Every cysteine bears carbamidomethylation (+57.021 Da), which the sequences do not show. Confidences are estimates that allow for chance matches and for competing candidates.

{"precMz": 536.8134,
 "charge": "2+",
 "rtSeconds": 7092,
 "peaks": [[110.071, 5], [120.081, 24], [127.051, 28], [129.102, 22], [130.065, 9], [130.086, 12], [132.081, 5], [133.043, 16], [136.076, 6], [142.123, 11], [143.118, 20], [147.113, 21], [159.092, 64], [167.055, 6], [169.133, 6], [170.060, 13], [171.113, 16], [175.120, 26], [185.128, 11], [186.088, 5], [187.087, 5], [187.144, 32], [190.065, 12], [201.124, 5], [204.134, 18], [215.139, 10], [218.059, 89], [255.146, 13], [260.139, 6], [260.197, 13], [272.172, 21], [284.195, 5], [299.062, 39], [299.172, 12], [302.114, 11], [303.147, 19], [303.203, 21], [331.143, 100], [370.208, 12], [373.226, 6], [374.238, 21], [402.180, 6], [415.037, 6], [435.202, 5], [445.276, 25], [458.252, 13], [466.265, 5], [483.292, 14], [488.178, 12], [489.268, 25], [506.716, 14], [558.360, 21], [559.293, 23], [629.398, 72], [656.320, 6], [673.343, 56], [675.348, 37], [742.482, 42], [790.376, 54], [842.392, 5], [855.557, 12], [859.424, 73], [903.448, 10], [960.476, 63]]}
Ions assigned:
- y_1 +K, 147.113
- y_2 +L, 260.197
- y_3 +N, 374.238
- y_4 +A, 445.276
- y_5 +I, 558.360
- y_6 +A, 629.398
- y_7 +I, 742.482
- b_2 +CG, 218.059
- b_3 +L, 331.143
- y_1-H2O, 129.102
- y_1-NH3, 130.086
- a_1, 133.043
- a_2, 190.065
- a_3, 303.147
- GLI internal, 284.195
- IAN internal, 299.172
- AIAN internal, 370.208
Top hit: CGLIAIANLK
Confidence: confident, 99%
Calculated mass: 1071.6111 Da | Matched intensity: 37% | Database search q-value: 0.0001 | Residues the ladder does not order: C1-G2

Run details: The enzyme used for digestion was trypsin. The experiment used Q Exactive as its mass spectrometer.